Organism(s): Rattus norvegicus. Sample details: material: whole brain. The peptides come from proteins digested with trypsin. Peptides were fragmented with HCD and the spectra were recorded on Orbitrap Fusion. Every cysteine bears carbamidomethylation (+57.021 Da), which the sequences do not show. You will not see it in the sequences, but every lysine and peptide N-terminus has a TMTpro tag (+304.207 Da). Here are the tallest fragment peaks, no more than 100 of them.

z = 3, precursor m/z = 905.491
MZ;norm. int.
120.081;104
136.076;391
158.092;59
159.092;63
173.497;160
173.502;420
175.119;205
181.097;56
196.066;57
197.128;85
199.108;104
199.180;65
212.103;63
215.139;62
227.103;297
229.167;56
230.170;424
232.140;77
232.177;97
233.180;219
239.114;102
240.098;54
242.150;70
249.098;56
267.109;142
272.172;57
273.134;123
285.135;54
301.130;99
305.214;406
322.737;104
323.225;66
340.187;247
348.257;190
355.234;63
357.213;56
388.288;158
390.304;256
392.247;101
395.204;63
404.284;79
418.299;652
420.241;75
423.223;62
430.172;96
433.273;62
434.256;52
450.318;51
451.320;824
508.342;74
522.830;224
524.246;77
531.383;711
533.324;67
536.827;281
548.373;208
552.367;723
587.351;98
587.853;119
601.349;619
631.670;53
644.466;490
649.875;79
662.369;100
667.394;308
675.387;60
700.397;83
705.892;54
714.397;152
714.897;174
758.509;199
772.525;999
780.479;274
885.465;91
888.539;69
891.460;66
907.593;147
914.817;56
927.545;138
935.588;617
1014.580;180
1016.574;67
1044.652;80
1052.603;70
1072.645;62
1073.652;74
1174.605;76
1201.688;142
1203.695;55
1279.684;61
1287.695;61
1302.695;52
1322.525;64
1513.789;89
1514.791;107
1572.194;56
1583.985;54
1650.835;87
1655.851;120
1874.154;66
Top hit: LLIQYHEPELCSFLDTK - 99%
Modified residues: only the fixed ones
Monoisotopic mass: 2713.4646 Da
Bond coverage: 16 of 16
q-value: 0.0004
Protein: TBC1 domain family member 23 (Tbc1d23, D4AAH9)
Species: Rattus norvegicus
Stretches of unproven order: none
Ion assignments: 120.081 Imm-F | 136.076 Imm-Y | 199.108 internal-EP-CO | 227.103 internal-EP | 239.114 internal-HE-CO | 242.150 internal-IQ | 249.098 internal-HE-H2O | 267.109 internal-HE | 273.134 internal-YH-CO | 301.130 internal-YH | 305.214 tag ion | 340.187 internal-PEL | 355.234 internal-LIQ | 390.304 a1 | 418.299 b1 | 430.172 internal-YHE | 451.320 y1 | 531.383 b2 | 536.827 b6^2 | 552.367 y2 | 601.349 b7^2 | 644.466 b3 | 649.875 b8^2 | 667.394 y3 | 714.397 b9^2 | 714.897 b9^2 isotope | 772.525 b4 | 780.479 y4 | 885.465 b12-H2O^2 | 907.593 a5 | 927.545 y5 | 935.588 b5 | 1014.580 y6 | 1044.652 a6 | 1072.645 b6 | 1073.652 b6 isotope | 1174.605 y7 | 1201.688 b7 | 1287.695 y8 | 1513.789 y10 | 1514.791 y10 isotope